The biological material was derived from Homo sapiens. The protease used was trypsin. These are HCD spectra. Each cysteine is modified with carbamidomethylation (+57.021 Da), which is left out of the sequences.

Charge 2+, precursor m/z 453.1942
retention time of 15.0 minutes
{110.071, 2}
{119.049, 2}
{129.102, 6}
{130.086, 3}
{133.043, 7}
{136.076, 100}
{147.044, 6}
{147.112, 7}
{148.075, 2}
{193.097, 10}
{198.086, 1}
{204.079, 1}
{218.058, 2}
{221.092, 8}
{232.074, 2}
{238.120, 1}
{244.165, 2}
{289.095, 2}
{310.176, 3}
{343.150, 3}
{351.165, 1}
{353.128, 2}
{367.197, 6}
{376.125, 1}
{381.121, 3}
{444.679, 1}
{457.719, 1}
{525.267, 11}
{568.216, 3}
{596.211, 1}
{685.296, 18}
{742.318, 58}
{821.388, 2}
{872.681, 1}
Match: YGCASGYK
Match confidence: 0.99
Mods: only the fixed ones; Theoretical neutral mass: 904.3749 Da; Precursor error: -1.2 ppm; Species: Homo sapiens; Neutral mass: 904.374 Da; Order not fixed by the main ion series: A4-S5
Fragment ions:
y1-18: 129.102
y1-17: 130.086
Imm-C(cam): 133.043
Imm-Y: 136.076
y1: 147.112
a2: 193.097
int. CA-28: 204.079
int. GC: 218.058
b2: 221.092
int. CA: 232.074
int. GCA: 289.095
y2: 310.176
y6^2: 343.150
a3: 353.128
y3: 367.197
int. GCAS: 376.125
b3: 381.121
p-17^2: 444.679
y5: 525.267
a6: 568.216
b6: 596.211
y6: 685.296
y7: 742.318